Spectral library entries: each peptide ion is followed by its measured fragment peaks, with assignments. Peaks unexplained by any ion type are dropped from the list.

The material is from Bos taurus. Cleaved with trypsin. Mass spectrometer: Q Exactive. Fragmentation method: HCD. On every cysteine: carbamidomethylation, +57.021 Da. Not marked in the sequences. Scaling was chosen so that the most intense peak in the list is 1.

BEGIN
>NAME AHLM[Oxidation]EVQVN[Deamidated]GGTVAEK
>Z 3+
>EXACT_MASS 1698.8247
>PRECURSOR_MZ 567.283
147.11	0.164 y1+
209.10	0.074 b2+
299.64	0.081 b5++
322.19	0.099 b3+
347.19	0.162 y3+
349.17	0.142 b6++
446.26	0.083 y4+
469.22	0.116 b4+
493.25	0.068 y10-H2O++
598.27	0.590 b5+
604.34	0.104 y6+
633.33	0.081 b6-CH4SO+
661.35	0.272 y7+
669.34	0.079 a6+
681.32	0.091 y13-NH3++
697.33	0.489 b6+
758.37	0.144 y8-H2O+
776.38	1.000 y8+
825.39	0.372 b7+
875.45	0.407 y9+
986.48	0.087 y10-NH3+
END
Reliability: high, 99%

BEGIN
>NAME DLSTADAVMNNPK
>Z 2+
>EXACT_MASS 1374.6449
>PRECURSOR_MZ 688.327
147.11	0.826 y1+
201.12	1.000 a2+
229.12	0.517 b2+
244.17	0.367 y2+
470.23	0.158 b5-H2O+
603.30	0.382 y5+
702.37	0.335 y6+
773.40	0.323 y7+
888.43	0.549 y8+
959.46	0.591 y9+
1060.52	0.247 y10+
1147.55	0.364 y11+
END
Reliability: high, 99%